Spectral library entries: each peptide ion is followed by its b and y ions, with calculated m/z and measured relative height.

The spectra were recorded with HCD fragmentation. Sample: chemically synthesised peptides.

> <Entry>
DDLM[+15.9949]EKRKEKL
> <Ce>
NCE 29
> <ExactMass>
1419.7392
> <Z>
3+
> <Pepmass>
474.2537
#m/z	интенсивность	отнесение
132.102	11	y1
231.061	30	b2
260.197	4	y2
337.221	3	y5(2+)
344.145	5	b3
389.239	1	y3
401.269	31	y6(2+)
465.790	15	y7(2+)
491.181	3	b4
516.761	1	b8(2+)
517.334	2	y4
539.308	60	y8(2+)
581.282	4	b9(2+)
595.850	100	y9(2+)
620.223	4	b5
645.330	28	b10(2+)
653.363	46	y10(2+)
673.436	1	y5

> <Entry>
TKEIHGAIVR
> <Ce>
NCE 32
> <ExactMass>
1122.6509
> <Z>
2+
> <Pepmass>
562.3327
#m/z	интенсивность	отнесение
175.119	17	y1
230.150	28	b2
274.187	3	y2
326.698	29	y6(2+)
359.193	30	b3
383.240	7	y7(2+)
447.761	15	y8(2+)
458.309	6	y4
472.277	12	b4
511.809	21	y9(2+)
515.330	59	y5
609.336	16	b5
652.389	100	y6
737.394	2	b7
765.473	51	y7
850.478	5	b8
894.516	85	y8
949.547	3	b9

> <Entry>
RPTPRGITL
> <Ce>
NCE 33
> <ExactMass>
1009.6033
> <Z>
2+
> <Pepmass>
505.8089
#m/z	интенсивность	отнесение
132.102	16	y1
233.150	51	y2
254.161	8	b2
304.685	26	b5(2+)
328.708	1	y6(2+)
333.196	8	b6(2+)
355.209	10	b3
389.738	10	b7(2+)
427.758	29	y8(2+)
440.262	27	b8(2+)
452.262	3	b4
608.363	1	b5
656.409	24	y6
757.457	10	y7
854.509	100	y8